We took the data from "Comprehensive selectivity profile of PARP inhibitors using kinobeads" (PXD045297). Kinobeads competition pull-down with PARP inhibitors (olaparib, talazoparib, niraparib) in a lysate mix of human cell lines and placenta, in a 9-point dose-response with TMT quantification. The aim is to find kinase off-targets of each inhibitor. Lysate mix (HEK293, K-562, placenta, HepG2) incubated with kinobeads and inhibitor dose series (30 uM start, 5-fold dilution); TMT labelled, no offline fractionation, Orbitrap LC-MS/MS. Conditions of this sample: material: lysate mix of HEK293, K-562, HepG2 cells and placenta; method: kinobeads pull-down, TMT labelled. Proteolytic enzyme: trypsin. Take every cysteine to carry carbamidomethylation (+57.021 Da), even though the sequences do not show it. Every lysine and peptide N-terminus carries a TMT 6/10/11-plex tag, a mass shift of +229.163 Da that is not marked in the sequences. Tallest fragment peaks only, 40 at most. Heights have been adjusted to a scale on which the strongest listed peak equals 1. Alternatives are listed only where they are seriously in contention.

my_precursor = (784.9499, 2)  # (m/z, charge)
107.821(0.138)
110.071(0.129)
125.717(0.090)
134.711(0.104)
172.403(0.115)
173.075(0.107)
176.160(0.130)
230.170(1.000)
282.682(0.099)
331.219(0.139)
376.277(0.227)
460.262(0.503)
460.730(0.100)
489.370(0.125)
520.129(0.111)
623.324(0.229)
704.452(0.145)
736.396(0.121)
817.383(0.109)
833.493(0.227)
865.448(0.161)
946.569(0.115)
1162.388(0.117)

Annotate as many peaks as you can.
m/z 230.170: whole tag
m/z 331.219: b1+
m/z 376.277: y1+
m/z 460.262: b2+
m/z 623.324: b3+
m/z 704.452: y5+
m/z 736.396: b4+
m/z 833.493: y6+
m/z 865.448: b5+
m/z 946.569: y7+

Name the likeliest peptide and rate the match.
* TEYIEGGTLK (confident, 99%)

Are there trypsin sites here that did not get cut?
The peptide contains none.

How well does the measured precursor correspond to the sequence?
-0.7 ppm, based on a calculated m/z of 784.9504.